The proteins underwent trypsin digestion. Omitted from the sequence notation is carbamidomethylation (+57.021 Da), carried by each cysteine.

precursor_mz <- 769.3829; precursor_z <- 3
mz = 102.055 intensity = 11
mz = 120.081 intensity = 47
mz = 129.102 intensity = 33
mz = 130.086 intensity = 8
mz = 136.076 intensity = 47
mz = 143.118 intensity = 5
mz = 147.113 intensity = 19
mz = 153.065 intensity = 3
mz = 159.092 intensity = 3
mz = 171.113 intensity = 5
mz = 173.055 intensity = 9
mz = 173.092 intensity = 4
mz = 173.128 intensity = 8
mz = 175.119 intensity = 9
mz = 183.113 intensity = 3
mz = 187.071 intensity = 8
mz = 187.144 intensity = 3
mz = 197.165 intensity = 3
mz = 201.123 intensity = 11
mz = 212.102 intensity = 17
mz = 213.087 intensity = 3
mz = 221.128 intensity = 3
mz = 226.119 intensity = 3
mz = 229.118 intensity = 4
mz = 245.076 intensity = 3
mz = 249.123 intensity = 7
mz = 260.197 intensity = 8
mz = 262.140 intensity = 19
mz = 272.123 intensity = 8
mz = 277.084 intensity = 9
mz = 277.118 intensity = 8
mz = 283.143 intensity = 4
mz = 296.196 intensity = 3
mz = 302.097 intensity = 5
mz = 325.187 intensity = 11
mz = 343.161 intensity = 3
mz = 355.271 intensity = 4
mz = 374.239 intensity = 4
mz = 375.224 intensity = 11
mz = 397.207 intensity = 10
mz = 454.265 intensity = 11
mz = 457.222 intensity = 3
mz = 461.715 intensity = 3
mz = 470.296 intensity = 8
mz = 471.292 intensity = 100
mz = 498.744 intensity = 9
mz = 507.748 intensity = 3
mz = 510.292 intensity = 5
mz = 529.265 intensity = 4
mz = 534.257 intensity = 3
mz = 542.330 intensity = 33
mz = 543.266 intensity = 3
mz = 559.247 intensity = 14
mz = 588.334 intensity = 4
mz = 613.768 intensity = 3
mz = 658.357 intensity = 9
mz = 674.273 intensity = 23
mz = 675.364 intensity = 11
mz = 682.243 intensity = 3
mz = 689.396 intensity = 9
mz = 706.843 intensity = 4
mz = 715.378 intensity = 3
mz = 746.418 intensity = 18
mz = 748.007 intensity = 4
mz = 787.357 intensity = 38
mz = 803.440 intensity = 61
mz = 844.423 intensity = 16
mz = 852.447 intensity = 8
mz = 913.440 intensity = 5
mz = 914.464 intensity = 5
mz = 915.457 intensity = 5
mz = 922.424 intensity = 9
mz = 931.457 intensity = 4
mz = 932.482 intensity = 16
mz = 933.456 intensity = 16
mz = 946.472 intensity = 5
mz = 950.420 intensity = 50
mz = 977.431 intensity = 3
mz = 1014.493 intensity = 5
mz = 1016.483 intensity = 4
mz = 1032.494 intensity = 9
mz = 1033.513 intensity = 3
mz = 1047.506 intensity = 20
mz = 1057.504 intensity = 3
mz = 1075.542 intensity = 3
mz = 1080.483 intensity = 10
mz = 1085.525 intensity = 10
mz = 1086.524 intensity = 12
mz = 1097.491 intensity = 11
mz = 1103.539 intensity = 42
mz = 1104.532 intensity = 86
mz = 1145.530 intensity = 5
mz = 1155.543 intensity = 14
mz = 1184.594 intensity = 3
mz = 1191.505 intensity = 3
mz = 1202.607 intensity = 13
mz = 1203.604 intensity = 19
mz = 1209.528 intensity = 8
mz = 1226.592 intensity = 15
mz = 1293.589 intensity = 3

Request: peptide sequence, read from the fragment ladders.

The precursor at m/z 769.3829, charge 3+, has a neutral mass of 2305.127 Da.

We read the y series from the C-terminus, starting from water plus a proton (19.018):
y1 147.113: +128.095 = K
y2 260.197: +113.084 = L/I
y3 374.239: +114.042 = N
y4 471.292: +97.053 = P
y5 542.330: +71.038 = A
y6 689.396: +147.066 = F
y7 746.418: +57.022 = G
y8 803.440: +57.022 = G
y9 932.482: +129.042 = E
y10 1047.506: +115.024 = D
y11 1104.532: +57.026 = G
y12 1203.604: +99.072 = V
Last y -> MH+ (whole peptide): 1102.53 = a gap, left open

From the N-terminus, the b series, with one proton (1.007) as its origin:
b? 355.271: +354.264 = a gap, left open
b? 470.296: +115.025 = D
b? 658.357: +188.061 = possibly G + M, or S + T
b? 715.378: +57.021 = G
b? 844.423: +129.045 = E
b? 931.457: +87.034 = S
b? 1032.494: +101.037 = T
b? 1103.539: +71.045 = A
b? 1202.607: +99.068 = V

These singly charged ions give only part of the sequence: <354.264>D<188.061>GESTAVGDEGGFAPNLK. Any L could be I.

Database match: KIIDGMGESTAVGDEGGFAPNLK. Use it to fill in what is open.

Gap 354.264 -> KII (354.263)
Gap 188.061 -> GM (188.062)
The peptide's calculated mass is 2305.126 Da.

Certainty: 99%
Peak annotations: 102.055: immonium E | 120.081: immonium F | 129.102: y1-H2O | 130.086: y1-NH3 | 143.118: int(AV-CO) | 147.113: y1 | 171.113: int(AV) | 173.055: int(DG) | 173.092: int(TA) | 187.071: int(GE) | 201.123: int(ID-CO) | 212.102: int(PN) | 229.118: int(ID) | 245.076: int(DE) | 260.197: y2 | 272.123: int(VGD) | 302.097: int(GDE) | 325.187: int(PNL) | 343.161: int(AVGD) | 355.271: b3 | 374.239: y3 | 454.265: y4-NH3 | 457.222: b9-H2O^2+ | 470.296: b4 | 471.292: y4 | 507.748: b10-H2O^2+ | 510.292: b5-NH3 | 542.330: y5 | 543.266: b11-H2O^2+ | 658.357: b6 | 689.396: y6 | 715.378: b7 | 746.418: y7 | 803.440: y8 | 844.423: b8 | 913.440: b9-H2O | 914.464: y9-H2O | 915.457: y9-NH3 | 931.457: b9 | 932.482: y9 | 1014.493: b10-H2O | 1032.494: b10 | 1047.506: y10 | 1075.542: a11 | 1085.525: b11-H2O | 1086.524: b11-H2O 13C | 1103.539: b11 | 1104.532: y11 | 1184.594: b12-H2O | 1202.607: b12 | 1203.604: y12